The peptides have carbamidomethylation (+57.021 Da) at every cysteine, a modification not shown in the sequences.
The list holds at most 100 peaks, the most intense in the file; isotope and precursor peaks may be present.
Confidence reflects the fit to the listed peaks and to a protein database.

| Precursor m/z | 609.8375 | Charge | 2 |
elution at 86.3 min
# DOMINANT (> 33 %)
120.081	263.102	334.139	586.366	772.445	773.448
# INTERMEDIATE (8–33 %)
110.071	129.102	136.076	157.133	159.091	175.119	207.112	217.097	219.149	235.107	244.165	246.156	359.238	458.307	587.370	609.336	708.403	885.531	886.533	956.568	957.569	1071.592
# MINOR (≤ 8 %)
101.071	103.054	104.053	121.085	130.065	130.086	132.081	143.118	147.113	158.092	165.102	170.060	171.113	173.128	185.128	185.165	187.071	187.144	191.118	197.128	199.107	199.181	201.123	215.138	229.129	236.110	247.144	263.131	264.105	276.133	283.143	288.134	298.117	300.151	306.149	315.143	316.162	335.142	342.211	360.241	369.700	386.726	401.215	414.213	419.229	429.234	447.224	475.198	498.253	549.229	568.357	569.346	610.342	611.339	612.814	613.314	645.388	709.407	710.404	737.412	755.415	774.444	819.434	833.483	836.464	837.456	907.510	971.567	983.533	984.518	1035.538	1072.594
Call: FDALWQVLAR
Confidence: very high
PTMs: none
Theoretical neutral mass: 1217.6557 Da
Precursor mass error: +3.9 ppm
Share of listed intensity explained: 71%
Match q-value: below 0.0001
Protein match: Tripartite motif-containing protein 14 (TRIM14, Q14142)
Protein positions: 305-314
Protein's organism: Homo sapiens
Neutral mass: 1217.660 Da
Order not shown by the fragments: none
Fragment ions:
imm. Q	101.071
imm. F	120.081
imm. F+i	121.085
internal AL-CO	157.133
y1-NH3	158.092
imm. W	159.091
y1	175.119
internal AL	185.128
internal DA	187.071
y2-NH3	229.129
a2	235.107
a2+i	236.110
y2	246.156
b2	263.102
b2+i	264.105
internal WQ	315.143
b3	334.139
b3+i	335.142
y3-NH3	342.211
y3	359.238
y3+i	360.241
y6²⁺	386.726
internal WQV	414.213
a4	419.229
b4	447.224
y4	458.307
y5-NH3	569.346
y5	586.366
y5+i	587.370
y6-NH3	755.415
y6	772.445
y6+i	773.448
y7	885.531
y7+i	886.533
y8	956.568
y8+i	957.569
y9	1071.592
y9+i	1072.594

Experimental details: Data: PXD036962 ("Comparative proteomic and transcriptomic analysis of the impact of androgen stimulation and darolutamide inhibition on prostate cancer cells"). Organism(s): Homo sapiens. Peptides were generated by digestion with trypsin. The mass spectrometer used was Q Exactive Plus, with HCD as the fragmentation method.